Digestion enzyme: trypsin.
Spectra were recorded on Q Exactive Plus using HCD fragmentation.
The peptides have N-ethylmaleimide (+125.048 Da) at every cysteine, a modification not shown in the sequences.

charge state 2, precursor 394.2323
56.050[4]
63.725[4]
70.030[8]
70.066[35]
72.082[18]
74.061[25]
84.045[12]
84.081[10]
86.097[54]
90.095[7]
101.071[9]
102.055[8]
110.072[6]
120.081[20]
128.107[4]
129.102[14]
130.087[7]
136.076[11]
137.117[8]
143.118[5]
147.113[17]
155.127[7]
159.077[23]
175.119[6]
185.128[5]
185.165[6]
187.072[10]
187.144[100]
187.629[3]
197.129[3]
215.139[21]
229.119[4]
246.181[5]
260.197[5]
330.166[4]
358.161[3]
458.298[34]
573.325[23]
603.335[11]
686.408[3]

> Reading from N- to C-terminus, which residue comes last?
K, lysine.

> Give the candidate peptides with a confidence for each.
#1 TLDPTLK (near certain)

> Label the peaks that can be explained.
Imm-P (70.066), a1 (74.061), Imm-K-NH3 (84.081), Imm-L/I (86.097), y1-H2O (129.102), y1-NH3 (130.087), y1 (147.113), a2 (187.144), b2-H2O (197.129), b2 (215.139), int(LD) (229.119), y2 (260.197), b3 (330.166), y4 (458.298), y5 (573.325), y6 (686.408)

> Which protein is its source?
Sidestep, isoform C (side, A0A0B4K7N1), residues 980 to 986 (shared; other genes: 2).

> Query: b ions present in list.
b2 and b3.

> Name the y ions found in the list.
y1, y2, y4, y5 and y6.